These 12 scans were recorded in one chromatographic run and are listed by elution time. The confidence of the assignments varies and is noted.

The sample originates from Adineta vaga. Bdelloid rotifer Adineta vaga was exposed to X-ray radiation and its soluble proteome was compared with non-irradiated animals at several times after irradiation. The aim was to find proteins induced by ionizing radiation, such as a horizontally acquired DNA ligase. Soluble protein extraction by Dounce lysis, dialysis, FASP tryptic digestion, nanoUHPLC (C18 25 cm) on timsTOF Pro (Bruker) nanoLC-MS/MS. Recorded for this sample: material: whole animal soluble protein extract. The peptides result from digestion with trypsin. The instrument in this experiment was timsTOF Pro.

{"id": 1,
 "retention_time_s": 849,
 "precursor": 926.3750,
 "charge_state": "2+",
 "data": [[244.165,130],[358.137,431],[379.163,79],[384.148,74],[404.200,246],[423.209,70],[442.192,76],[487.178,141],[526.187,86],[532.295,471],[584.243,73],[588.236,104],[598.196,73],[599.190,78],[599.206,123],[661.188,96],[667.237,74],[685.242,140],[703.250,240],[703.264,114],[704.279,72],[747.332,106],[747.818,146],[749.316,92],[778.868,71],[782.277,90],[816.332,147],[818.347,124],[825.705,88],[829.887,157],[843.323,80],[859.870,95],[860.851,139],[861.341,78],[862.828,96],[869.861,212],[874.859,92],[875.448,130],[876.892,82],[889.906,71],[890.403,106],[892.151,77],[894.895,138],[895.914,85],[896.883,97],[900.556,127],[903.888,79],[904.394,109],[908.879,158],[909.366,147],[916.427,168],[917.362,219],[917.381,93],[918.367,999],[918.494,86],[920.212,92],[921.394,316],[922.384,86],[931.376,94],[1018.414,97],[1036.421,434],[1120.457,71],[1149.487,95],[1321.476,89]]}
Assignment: no confident match

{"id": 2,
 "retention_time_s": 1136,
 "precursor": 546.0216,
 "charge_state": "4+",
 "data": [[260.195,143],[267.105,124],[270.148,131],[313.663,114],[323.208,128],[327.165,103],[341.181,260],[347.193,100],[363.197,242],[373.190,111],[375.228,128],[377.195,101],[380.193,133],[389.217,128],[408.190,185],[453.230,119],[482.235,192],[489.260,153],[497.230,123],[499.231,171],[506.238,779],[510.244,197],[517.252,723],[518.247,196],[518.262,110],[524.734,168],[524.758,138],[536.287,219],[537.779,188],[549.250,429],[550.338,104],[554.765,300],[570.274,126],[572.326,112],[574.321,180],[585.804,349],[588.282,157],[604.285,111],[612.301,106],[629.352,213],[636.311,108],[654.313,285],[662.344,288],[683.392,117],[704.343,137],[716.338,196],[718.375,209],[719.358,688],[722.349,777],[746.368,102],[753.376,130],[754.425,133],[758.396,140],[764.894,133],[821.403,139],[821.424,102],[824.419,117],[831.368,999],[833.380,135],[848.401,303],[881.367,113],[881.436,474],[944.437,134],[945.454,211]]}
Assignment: unidentified

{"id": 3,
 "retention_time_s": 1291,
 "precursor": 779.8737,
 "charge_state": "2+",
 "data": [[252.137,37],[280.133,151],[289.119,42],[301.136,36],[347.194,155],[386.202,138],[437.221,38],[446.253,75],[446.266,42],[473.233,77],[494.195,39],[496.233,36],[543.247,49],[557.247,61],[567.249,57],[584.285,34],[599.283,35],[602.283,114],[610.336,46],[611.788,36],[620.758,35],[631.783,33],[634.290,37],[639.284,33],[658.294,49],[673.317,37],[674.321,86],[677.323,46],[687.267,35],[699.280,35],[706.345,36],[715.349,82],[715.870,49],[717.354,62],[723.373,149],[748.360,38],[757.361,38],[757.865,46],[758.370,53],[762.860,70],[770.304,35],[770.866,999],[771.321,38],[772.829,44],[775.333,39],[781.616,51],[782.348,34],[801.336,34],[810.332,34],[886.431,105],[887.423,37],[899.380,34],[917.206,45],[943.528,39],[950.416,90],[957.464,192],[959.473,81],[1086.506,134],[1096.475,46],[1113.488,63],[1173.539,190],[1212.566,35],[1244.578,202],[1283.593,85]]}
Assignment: EK[Carbamidomethyl]ASEAYNYVAEK 70%
Annotation: 347.19 y3, 386.20 b3, 446.27 y4, 473.23 b4, 557.25 b9++, 602.28 b5, 673.32 b6, 706.35 y6-NH3, 715.35 y12++, 723.37 y6, 770.87 precursor-H2O++, 886.43 y7, 950.42 b8, 957.46 y8, 1086.51 y9, 1096.48 b9-NH3, 1113.49 b9, 1173.54 y10, 1212.57 b10, 1244.58 y11, 1283.59 b11

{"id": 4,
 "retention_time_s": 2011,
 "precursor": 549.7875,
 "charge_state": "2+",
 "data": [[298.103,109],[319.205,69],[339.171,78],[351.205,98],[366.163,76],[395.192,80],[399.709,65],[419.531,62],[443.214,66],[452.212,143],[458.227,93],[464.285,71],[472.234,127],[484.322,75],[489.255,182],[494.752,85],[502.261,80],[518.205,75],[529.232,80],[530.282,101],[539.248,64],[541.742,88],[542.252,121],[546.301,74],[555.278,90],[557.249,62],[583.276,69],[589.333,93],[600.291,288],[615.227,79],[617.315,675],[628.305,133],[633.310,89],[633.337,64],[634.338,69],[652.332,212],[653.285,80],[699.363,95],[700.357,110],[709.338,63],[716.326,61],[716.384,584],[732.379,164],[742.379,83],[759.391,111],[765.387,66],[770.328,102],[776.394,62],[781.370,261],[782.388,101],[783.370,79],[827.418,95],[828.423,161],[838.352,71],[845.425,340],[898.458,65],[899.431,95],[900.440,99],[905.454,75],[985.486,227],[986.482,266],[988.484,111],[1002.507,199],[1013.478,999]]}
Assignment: unknown

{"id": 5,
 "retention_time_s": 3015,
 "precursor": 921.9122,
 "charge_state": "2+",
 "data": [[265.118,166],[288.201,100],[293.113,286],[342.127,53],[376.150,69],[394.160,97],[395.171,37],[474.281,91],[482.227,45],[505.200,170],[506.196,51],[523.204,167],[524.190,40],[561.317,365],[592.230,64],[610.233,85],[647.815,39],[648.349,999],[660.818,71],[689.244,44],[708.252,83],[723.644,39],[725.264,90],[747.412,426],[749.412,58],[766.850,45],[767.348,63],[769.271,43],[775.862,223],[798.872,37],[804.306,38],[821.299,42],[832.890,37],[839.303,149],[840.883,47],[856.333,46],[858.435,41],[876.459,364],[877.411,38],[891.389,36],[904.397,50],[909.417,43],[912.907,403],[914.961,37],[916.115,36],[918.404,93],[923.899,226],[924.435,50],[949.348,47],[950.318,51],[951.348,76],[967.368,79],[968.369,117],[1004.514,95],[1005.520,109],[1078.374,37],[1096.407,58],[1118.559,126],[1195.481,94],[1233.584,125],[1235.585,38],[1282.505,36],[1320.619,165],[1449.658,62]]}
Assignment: unknown

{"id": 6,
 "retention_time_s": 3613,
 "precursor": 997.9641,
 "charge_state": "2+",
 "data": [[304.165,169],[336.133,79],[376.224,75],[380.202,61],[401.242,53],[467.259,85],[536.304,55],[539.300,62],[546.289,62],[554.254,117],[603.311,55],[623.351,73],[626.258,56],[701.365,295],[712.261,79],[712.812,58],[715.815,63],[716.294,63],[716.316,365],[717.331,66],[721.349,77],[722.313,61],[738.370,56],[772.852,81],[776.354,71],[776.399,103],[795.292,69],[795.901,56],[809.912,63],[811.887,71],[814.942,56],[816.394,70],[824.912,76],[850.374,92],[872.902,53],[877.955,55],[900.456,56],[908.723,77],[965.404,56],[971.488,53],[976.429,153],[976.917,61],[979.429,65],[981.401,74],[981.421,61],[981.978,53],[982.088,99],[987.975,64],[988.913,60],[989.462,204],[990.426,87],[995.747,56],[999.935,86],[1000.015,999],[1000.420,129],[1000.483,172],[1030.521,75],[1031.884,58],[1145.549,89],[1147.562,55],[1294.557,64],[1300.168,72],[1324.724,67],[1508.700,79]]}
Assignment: no peptide assigned

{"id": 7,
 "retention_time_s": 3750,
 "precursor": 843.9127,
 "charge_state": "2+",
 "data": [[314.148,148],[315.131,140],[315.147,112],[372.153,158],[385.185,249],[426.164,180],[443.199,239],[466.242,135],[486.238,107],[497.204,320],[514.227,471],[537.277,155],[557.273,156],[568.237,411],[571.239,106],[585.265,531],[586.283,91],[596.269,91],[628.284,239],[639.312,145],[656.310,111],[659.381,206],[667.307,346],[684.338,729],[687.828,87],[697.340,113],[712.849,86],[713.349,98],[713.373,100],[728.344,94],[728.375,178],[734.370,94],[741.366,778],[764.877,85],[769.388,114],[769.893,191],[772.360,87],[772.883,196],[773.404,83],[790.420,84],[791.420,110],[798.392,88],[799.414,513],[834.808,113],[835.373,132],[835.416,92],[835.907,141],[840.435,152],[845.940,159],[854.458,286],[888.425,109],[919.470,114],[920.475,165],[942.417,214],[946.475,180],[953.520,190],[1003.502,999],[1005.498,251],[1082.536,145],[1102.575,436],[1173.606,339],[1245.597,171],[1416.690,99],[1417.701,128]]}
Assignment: AAQNEAVGFATNHIIM 99%
Calculated mass: 1685.8195 Da
Explained intensity: 64%
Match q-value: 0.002
Order not shown by the fragments: T11-H13
Annotation: 314.15 int AQN, 315.13 int NEA, 372.15 int QNE, 385.19 b4, 466.24 int TNHI, 497.20 b5-NH3, 514.23 b5, 568.24 b6-NH3, 585.27 b6, 656.31 b13++, 667.31 b7-NH3, 684.34 b7, 712.85 b14++, 713.35 b14++ 13C, 728.38 y6, 741.37 b8, 769.39 b15++, 769.89 b15++ 13C, 772.88 y14++, 799.41 y7, 835.42 precursor-NH3++, 888.43 b9, 942.42 b10-NH3, 946.48 y8, 1003.50 y9, 1102.58 y10, 1173.61 y11, 1416.69 y13, 1417.70 y13 13C

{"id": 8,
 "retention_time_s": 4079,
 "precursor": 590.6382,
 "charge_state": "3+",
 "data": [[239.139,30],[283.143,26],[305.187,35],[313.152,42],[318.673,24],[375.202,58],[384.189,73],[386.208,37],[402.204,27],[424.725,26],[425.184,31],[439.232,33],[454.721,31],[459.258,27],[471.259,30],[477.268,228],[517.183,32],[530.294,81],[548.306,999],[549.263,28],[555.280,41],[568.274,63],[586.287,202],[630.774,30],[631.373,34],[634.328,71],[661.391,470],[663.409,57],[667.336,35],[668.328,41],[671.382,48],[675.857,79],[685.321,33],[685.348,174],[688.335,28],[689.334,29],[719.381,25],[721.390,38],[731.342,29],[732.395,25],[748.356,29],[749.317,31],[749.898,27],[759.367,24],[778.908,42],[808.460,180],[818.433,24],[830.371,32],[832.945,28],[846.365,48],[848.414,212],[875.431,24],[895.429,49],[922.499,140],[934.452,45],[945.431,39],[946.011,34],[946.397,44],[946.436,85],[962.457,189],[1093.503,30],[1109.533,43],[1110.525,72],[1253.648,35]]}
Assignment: DINKDVYNFLATASAK 75%
Annotation: 239.14 y5++, 305.19 y3, 375.20 int NFL, 425.18 int YNF, 459.26 y5-H2O, 471.26 b4, 477.27 y5, 530.29 y6-H2O, 548.31 y6, 568.27 b5-H2O, 586.29 b5, 661.39 y7, 667.34 b6-H2O, 668.33 b6-NH3, 685.35 b6, 689.33 b12-NH3++, 808.46 y8, 848.41 b7, 922.50 y9, 945.43 b8-NH3, 962.46 b8, 1109.53 b9

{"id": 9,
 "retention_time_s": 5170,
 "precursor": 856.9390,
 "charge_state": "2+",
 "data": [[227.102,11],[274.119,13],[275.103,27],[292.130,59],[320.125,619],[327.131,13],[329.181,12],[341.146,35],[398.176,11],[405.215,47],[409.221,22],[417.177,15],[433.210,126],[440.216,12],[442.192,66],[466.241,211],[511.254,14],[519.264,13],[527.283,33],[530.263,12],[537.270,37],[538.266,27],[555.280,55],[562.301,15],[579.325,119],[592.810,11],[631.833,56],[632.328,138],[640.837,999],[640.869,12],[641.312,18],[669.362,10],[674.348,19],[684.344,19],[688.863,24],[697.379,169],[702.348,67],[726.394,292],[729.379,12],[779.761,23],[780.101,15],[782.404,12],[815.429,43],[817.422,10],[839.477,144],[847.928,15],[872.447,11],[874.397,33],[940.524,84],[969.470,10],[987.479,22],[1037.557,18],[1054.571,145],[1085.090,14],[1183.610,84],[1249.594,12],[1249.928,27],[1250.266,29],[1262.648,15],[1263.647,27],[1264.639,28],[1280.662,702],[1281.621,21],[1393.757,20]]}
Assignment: DGFLPEGTR[Methyl]FIGYAR 85%
Calculated mass: 1711.8682 Da
Explained intensity: 79%
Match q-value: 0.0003
Order not shown by the fragments: D1-F3, G7-R9, Y13-R15
Annotation: 227.10 int PE, 292.13 a3, 320.13 b3, 405.22 a4, 409.22 y3, 433.21 b4, 466.24 y4, 530.26 b5, 562.30 y5-NH3, 579.33 y5, 631.83 y11-H2O++, 632.33 y11-NH3++, 640.84 y11++, 688.86 y12-NH3++, 697.38 y12++, 726.39 y6, 847.93 precursor-H2O++, 969.47 b9-H2O, 987.48 b9, 1037.56 y9-NH3, 1054.57 y9, 1183.61 y10, 1262.65 y11-H2O, 1263.65 y11-NH3, 1280.66 y11, 1393.76 y12

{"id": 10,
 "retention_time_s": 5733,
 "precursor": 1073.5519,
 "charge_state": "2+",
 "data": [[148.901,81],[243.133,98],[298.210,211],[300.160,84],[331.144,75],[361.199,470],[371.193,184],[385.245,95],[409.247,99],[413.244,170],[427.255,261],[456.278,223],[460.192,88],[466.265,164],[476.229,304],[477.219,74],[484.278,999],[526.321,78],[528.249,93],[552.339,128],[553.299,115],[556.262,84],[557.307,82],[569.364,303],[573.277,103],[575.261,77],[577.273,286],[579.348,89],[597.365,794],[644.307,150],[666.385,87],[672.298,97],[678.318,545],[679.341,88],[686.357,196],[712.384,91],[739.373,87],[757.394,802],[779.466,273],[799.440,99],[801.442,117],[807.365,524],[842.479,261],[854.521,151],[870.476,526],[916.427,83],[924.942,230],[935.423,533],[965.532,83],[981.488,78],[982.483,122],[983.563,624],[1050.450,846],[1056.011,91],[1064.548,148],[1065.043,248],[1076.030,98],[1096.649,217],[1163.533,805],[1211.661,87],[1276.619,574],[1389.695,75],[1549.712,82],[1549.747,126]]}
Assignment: LALEGIC[Carbamidomethyl]LLLDQETT[Formyl]DWK 80%; else LALEGIC[Carbamidomethyl]LLLDQET[Formyl]TDWK 5%
Positional isomers that this scan does not fully resolve.
Annotation (top candidate): 243.13 int LE, 298.21 b3, 331.14 int GIC[Carbamidomethyl], 371.19 int ALEG, 409.25 b4-H2O, 413.24 int LEGI, 427.26 b4, 466.27 b5-H2O, 484.28 b5, 569.36 a6, 579.35 b6-H2O, 597.37 b6, 678.32 y5, 686.36 y11-H2O++, 739.37 b7-H2O, 757.39 b7, 807.37 y6, 842.48 a8, 870.48 b8, 916.43 y15-NH3++, 924.94 y15++, 935.42 y7, 965.53 b9-H2O, 981.49 y16++, 983.56 b9, 1050.45 y8, 1064.55 precursor-H2O++, 1065.04 precursor-NH3++, 1096.65 b10, 1163.53 y9, 1211.66 b11, 1276.62 y10, 1389.70 y11, 1549.71 y12

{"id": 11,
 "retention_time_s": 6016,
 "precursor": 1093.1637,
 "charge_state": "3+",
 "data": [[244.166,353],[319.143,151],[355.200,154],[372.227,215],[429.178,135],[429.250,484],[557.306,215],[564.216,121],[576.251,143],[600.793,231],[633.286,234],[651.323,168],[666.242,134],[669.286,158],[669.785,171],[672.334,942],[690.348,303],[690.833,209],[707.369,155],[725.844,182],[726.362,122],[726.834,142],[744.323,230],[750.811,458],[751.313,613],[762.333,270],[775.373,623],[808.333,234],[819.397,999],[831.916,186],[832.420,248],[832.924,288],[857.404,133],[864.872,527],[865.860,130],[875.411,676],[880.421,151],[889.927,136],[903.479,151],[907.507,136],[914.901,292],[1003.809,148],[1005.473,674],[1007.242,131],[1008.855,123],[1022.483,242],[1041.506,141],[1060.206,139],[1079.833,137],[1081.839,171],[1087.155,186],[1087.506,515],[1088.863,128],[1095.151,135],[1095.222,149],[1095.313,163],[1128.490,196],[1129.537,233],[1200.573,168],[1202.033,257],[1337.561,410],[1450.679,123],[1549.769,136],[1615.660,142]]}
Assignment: unknown

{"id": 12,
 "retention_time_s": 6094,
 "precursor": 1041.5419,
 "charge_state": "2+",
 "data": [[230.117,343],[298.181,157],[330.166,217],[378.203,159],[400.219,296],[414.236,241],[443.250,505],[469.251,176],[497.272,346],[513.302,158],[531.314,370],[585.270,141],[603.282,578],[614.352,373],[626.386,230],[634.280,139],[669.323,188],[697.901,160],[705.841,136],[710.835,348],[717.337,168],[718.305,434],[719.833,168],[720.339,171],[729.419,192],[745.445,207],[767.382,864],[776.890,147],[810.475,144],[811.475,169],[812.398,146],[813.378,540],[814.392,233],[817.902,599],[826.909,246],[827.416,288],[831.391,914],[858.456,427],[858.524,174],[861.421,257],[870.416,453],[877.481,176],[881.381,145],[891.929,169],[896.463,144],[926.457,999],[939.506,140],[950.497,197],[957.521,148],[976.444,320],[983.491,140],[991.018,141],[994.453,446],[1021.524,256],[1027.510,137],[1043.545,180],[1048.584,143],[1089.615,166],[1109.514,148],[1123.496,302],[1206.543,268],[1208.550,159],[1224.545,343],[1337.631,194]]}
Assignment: LDTLC[Carbamidomethyl]DLYETLTITQAVI 99%
Calculated mass: 2081.0602 Da
Explained intensity: 39%
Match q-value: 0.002
Order not shown by the fragments: L1-T3, T12-I13, T14-I18
Annotation: 330.17 b3, 400.22 int TQAV, 414.24 int ITQA, 443.25 b4, 513.30 y5-H2O, 531.31 y5, 585.27 b5-H2O, 603.28 b5, 626.39 y6-H2O, 718.31 b6, 745.45 y7, 813.38 b7-H2O, 831.39 b7, 858.52 y8, 976.44 b8-H2O, 994.45 b8, 1123.50 b9, 1206.54 b10-H2O, 1224.55 b10, 1337.63 b11